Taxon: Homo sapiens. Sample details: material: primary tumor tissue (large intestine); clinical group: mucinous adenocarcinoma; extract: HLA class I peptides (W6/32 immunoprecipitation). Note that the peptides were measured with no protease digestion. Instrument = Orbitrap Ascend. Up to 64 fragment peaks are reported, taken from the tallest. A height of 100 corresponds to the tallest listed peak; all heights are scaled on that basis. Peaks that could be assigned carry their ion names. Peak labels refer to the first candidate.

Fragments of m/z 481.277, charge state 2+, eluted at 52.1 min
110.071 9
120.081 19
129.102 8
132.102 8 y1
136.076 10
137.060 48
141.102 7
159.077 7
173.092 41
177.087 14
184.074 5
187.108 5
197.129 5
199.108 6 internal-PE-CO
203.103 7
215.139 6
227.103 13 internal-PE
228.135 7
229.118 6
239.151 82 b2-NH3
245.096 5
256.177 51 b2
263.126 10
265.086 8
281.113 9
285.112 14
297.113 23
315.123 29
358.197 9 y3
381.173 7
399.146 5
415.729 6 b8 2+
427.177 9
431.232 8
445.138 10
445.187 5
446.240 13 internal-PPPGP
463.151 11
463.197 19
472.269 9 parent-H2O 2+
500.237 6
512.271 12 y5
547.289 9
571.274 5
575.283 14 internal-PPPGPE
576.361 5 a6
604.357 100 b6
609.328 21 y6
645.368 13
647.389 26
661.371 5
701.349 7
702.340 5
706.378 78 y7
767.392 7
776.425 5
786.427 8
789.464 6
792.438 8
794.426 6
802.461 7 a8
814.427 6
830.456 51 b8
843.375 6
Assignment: VRPPPGPEL (98%)
PTMs: none
Cleavages seen: 5 of 8
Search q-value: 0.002
From protein: Helicase SRCAP (SRCAP, Q6ZRS2)
Residues: 1024-1032
Organism: Homo sapiens
Observed mass: 960.539 Da